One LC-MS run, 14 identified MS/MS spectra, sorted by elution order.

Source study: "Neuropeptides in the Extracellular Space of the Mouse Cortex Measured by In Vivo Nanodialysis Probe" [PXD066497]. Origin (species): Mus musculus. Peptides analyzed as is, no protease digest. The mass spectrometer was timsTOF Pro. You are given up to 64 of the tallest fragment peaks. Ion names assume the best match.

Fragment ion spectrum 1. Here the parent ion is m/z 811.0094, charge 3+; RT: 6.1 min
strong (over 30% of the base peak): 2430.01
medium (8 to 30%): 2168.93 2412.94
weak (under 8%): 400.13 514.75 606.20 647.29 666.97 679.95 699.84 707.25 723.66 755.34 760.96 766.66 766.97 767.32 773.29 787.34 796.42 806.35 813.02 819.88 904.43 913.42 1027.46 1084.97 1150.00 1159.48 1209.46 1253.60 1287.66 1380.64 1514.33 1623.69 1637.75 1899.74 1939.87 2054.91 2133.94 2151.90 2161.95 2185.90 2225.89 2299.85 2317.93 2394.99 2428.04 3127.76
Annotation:
606.20 y5
707.25 y6 +T
2317.93 y21
1159.48 y21++
514.75 b10++
1380.64 b13 +SHQ
1637.75 b15 +QE
913.42 b17++ +ST
1939.87 b18 +N
1027.46 b19++ +N
2168.93 b20 +D
1084.97 b20++
904.43 b17-H2O++
2151.90 b20-NH3
Potential peptides:
* LGTGDNRAKDSHQQESTNNDED - 0.90
Theoretical neutral mass: 2430.0280 Da
Precursor mass error: -8.9 ppm
Explained intensity: 23%

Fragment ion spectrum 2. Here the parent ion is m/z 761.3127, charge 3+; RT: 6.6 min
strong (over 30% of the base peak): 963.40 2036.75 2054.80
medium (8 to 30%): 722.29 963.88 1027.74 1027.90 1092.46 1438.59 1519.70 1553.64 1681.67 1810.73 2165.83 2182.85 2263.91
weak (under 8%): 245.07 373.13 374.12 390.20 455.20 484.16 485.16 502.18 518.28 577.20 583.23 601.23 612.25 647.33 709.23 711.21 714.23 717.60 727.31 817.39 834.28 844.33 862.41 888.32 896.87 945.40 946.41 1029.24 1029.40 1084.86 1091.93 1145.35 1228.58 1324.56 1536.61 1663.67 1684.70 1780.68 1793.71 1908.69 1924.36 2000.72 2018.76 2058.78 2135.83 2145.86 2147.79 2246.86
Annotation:
390.20 y3 +KDQ
518.28 y4 +K
647.33 y5 +E
862.41 y7 +TN
1324.56 y11
1438.59 y12 +N
1553.64 y13 +D
1681.67 y14 +Q
1810.73 y15 +E
963.40 y16++ +D
2054.80 y17 +E
1027.90 y17++
2182.85 y18 +Q
1091.93 y18++
844.33 b7
2135.83 b18
245.07 y2-NH3
1536.61 y13-NH3
1663.67 y14-H2O
1793.71 y15-NH3
896.87 y15-H2O++
1908.69 y16-NH3
2036.75 y17-H2O
2165.83 y18-NH3
583.23 b5-H2O
502.18 QEDE internal
Potential peptides:
* VQEDEQDNCEETTNEKKDQ - 0.99
Theoretical neutral mass: 2280.9288 Da
Precursor mass error: -5.5 ppm
Explained intensity: 66%

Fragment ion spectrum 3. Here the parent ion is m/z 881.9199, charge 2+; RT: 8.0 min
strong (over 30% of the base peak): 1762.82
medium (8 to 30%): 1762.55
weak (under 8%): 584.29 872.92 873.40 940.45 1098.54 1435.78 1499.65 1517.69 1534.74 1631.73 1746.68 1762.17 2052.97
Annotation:
1534.74 y17
940.45 b10
1098.54 b12 +SA
1517.69 b17
1631.73 b18 +N
1499.65 b17-H2O
872.92 precursor-H2O++
873.40 precursor-NH3++
1762.82 precursor
Potential peptides:
* [Acetyl]-ADRKANGGGASASSSGTNL - 0.90
Theoretical neutral mass: 1761.8242 Da
Precursor mass error: +0.6 ppm
Explained intensity: 85%

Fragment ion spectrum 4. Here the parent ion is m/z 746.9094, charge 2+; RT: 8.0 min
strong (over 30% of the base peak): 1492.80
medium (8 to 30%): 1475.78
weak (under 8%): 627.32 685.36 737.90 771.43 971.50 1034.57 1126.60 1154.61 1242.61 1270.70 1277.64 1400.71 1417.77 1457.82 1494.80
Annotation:
771.43 y6
1034.57 b9
1270.70 b11 +HV
1417.77 b12 +F
1277.64 y11-NH3
1154.61 b10-NH3
737.90 precursor-H2O++
1492.80 precursor
Potential peptides:
* VVLGHSERRHVFG - 0.90
Theoretical neutral mass: 1491.8059 Da
Precursor mass error: -1.1 ppm
Explained intensity: 82%

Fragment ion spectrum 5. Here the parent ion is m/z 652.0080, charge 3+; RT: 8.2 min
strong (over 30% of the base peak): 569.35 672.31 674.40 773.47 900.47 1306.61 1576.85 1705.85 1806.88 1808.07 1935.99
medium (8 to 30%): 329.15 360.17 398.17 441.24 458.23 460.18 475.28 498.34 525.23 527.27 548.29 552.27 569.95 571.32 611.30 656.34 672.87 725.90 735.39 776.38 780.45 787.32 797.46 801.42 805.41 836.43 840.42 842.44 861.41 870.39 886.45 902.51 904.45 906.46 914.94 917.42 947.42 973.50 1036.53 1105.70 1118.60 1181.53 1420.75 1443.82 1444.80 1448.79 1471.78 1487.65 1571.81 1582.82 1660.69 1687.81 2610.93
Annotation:
475.28 y4
1118.60 y10
1448.79 y13 +TTK
1576.85 y14 +Q
1181.53 b10
Potential peptides:
* FTEQTTKSEEVAKKQLS - 0.90
Theoretical neutral mass: 1953.0055 Da
Precursor mass error: -1.7 ppm
Explained intensity: 8%

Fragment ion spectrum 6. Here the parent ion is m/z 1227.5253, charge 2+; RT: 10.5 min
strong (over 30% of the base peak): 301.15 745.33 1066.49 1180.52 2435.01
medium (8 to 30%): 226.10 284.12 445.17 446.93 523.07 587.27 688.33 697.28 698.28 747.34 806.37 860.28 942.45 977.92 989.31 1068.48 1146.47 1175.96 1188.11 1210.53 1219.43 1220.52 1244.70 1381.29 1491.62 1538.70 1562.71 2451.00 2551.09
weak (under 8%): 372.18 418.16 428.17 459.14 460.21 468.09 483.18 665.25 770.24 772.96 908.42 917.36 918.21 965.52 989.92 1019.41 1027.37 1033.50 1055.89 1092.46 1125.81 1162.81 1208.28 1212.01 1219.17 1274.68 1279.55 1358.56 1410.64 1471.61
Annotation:
301.15 y3 +PQG
587.27 y6 +QSA
688.33 y7 +T
908.42 y9 +YG
1066.49 y11 +TG
1180.52 y12 +N
697.28 b7
917.36 b9 +YG
1146.47 b11 +QT
284.12 y3-NH3
1471.61 b14-H2O
Potential peptides:
* QSSYGSSYGQTQNTGYGTQSAPQG - 0.90
Theoretical neutral mass: 2453.0367 Da
Precursor mass error: -0.3 ppm
Explained intensity: 32%

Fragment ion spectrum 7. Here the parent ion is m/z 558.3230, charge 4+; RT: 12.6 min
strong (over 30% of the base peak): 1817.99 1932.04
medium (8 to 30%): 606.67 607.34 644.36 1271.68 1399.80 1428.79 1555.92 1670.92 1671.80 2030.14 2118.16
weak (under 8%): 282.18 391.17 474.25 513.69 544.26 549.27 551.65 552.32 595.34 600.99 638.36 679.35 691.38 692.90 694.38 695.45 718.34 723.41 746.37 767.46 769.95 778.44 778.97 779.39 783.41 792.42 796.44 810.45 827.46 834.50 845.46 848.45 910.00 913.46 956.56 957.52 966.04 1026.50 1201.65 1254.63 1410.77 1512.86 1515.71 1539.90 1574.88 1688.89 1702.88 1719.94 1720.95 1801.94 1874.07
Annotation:
391.17 y3 +KDE
783.41 y6 +RVH
1026.50 y9 +AGD
810.45 y14++
1720.95 y15 +T
1817.99 y16 +P
606.67 y16+++
966.04 y17++ +L
644.36 y17+++
2030.14 y18 +V
957.52 y17-NH3++
282.18 b3-H2O
Potential peptides:
* LSVLPTIRVPKAGDRVHKDE - 0.90
Theoretical neutral mass: 2229.2593 Da
Precursor mass error: +1.6 ppm
Explained intensity: 36%

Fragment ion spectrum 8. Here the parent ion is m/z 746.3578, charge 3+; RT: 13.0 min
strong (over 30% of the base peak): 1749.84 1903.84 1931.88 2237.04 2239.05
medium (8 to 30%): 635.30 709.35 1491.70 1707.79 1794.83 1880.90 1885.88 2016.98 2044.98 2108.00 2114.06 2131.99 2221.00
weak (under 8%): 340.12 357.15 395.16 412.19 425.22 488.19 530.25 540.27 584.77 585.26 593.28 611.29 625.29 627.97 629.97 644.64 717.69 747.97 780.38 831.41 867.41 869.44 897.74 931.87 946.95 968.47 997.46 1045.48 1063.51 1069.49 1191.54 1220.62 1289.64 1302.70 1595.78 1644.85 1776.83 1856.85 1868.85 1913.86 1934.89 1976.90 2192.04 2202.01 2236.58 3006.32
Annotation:
530.25 y5
1069.49 y9
584.77 y10++ +V
1749.84 y15
1880.90 y16 +M
357.15 b4
488.19 b5 +M
1707.79 b15
1794.83 b16 +S
1931.88 b17 +H
2044.98 b18 +L
2131.99 b19 +S
425.22 y4-H2O
1976.90 y17-H2O
340.12 b4-NH3
412.19 b8-H2O++
1776.83 b16-H2O
1913.86 b17-H2O
2237.04 precursor
Potential peptides:
* GANNMPKQVEVRMHDSHLSS - 0.90
Theoretical neutral mass: 2236.0477 Da
Precursor mass error: +1.7 ppm
Explained intensity: 51%

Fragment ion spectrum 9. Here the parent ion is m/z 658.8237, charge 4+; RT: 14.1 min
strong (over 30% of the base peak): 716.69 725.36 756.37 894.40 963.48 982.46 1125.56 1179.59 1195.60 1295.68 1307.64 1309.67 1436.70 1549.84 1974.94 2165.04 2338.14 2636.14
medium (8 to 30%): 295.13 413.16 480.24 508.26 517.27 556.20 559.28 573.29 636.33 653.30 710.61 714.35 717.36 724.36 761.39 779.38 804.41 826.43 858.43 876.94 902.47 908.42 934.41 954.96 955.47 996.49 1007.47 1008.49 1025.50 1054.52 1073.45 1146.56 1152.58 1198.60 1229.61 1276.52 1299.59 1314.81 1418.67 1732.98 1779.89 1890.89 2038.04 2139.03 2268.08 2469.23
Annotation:
295.13 y2 +FE
724.36 y6
779.38 b6
894.40 b7 +D
1179.59 b10 +LTA
1436.70 b12 +KE
517.27 b13+++ +L
1779.89 b15 +TE
954.96 b16++ +E
756.37 b19+++ +KET
2338.14 b20 +A
761.39 b6-H2O
1890.89 b16-H2O
1125.56 b19-NH3++
Potential peptides:
* FSREKMDLTAKELTEEKETAFE - 0.90
Theoretical neutral mass: 2631.2738 Da
Precursor mass error: -3.1 ppm
Explained intensity: 25%

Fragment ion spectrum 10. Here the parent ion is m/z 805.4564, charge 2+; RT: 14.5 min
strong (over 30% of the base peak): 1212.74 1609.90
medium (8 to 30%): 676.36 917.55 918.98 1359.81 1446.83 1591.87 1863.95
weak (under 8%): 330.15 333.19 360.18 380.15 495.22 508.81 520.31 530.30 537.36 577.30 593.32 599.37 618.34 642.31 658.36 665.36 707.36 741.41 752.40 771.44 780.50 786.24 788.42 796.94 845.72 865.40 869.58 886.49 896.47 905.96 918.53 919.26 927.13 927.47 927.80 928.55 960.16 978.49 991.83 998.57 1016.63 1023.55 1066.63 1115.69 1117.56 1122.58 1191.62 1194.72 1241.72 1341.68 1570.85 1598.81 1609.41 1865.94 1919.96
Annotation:
333.19 y2 +WK
917.55 y7
1016.63 y8 +V
508.81 y8++
1115.69 y9 +V
1212.74 y10 +P
1359.81 y11 +F
1446.83 y12 +S
495.22 b4
658.36 y5-H2O
1194.72 y10-H2O
380.15 b3-H2O
788.42 b7-H2O
796.94 precursor-NH3++
1609.90 precursor
Potential peptides:
* YSFPVVIKNKTWK - 0.99
Theoretical neutral mass: 1608.9028 Da
Precursor mass error: -2.8 ppm
Explained intensity: 59%

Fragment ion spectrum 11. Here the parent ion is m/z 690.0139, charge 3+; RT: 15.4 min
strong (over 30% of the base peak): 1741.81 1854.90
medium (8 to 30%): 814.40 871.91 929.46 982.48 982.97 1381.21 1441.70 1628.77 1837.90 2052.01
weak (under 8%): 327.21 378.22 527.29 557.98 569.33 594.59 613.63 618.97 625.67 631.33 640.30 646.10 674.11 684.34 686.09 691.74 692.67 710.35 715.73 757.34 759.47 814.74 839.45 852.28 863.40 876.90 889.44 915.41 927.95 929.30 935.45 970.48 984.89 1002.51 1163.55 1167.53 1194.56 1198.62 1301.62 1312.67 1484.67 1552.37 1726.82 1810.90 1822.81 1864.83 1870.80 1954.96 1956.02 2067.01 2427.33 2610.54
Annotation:
378.22 y3 +CKK
1198.62 y10
1312.67 y11 +N
1441.70 y12 +E
814.40 y13++ +W
1741.81 y14 +N
1854.90 y15 +I
927.95 y15++
618.97 y15+++
327.21 b3 +NVI
1837.90 y15-NH3
684.34 precursor-NH3+++
Potential peptides:
* NVINWENVTERYTACKK - 0.90
Theoretical neutral mass: 2067.0208 Da
Precursor mass error: -0.4 ppm
Explained intensity: 50%

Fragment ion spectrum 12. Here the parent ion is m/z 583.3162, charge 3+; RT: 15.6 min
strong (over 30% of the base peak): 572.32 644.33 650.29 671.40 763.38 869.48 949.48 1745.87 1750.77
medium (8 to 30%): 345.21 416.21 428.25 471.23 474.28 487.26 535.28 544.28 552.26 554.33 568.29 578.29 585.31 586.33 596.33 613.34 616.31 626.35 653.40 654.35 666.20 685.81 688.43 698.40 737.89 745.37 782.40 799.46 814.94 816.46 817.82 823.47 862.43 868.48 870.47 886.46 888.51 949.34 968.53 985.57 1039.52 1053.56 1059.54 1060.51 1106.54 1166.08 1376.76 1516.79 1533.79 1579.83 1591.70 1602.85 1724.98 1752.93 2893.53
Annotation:
535.28 y5
650.29 y6 +D
763.38 y7 +I
949.48 y9 +SV
1533.79 y14
671.40 b6
799.46 b7 +Q
985.57 b9 +SV
814.94 b15++
745.37 y7-H2O
1059.54 y10-H2O
1060.51 y10-NH3
644.33 y12-NH3++
1516.79 y14-NH3
554.33 b5-H2O
653.40 b6-H2O
868.48 b8-H2O
869.48 b8-NH3
968.53 b9-NH3
698.40 b13-NH3++
416.21 KASE internal
428.25 QSVI internal
Potential peptides:
* TLKTQVQSVIDKASET - 0.90
Theoretical neutral mass: 1746.9363 Da
Precursor mass error: -5.5 ppm
Explained intensity: 50%

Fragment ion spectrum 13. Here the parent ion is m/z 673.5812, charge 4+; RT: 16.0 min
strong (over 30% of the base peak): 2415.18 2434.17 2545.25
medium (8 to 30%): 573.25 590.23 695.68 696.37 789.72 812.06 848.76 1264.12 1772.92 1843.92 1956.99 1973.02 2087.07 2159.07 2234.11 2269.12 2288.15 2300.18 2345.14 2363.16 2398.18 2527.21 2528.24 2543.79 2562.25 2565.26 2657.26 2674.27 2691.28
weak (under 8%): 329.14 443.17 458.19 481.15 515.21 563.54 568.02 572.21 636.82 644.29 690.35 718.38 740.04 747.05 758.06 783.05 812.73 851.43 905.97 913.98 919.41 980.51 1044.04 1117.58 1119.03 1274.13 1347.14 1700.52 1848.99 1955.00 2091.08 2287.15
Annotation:
590.23 y5
851.43 y14++
1772.92 y15 +A
1843.92 y16 +A
2087.07 y18 +DK
1044.04 y18++
696.37 y18+++
2234.11 y19 +F
1117.58 y19++
2363.16 y20 +E
2434.17 y21 +A
812.06 y21+++
2562.25 y22 +Q
329.14 b3 +[Acetyl]-SQA
458.19 b4 +E
919.41 b8
2300.18 b20
2415.18 b21 +D
848.76 b22+++ +E
913.98 y16-NH3++
1955.00 y17-NH3
2345.14 y20-H2O
2545.25 y22-NH3
1956.99 b17-NH3
2398.18 b21-NH3
2527.21 b22-NH3
1264.12 b22-NH3++
Potential peptides:
* [Acetyl]-SQAEFDKAAEEVKRLKTQPTDEE - 0.99
Theoretical neutral mass: 2690.3035 Da
Precursor mass error: -2.9 ppm
Explained intensity: 64%

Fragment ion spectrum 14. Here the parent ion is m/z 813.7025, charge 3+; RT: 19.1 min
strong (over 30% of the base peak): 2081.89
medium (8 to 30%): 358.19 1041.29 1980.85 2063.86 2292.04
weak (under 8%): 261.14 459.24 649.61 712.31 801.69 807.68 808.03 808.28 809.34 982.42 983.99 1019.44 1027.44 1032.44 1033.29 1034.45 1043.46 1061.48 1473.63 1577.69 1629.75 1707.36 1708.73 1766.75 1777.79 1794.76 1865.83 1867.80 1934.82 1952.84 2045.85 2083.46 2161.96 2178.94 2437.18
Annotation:
261.14 y2 +LE
358.19 y3 +P
459.24 y4 +T
1061.48 b9
1473.63 b13
1794.76 b16 +FSS
1980.85 b17 +W
2081.89 b18 +T
2178.94 b19 +P
2292.04 b20 +L
1043.46 b9-H2O
982.42 b17-NH3++
2063.86 b18-H2O
1032.44 b18-H2O++
1952.84 a17
807.68 precursor-H2O+++
808.03 precursor-NH3+++
Potential peptides:
* DTPMNRKSMPEADFSSWTPLE - 0.90
Theoretical neutral mass: 2438.0882 Da
Precursor mass error: -1.1 ppm
Explained intensity: 77%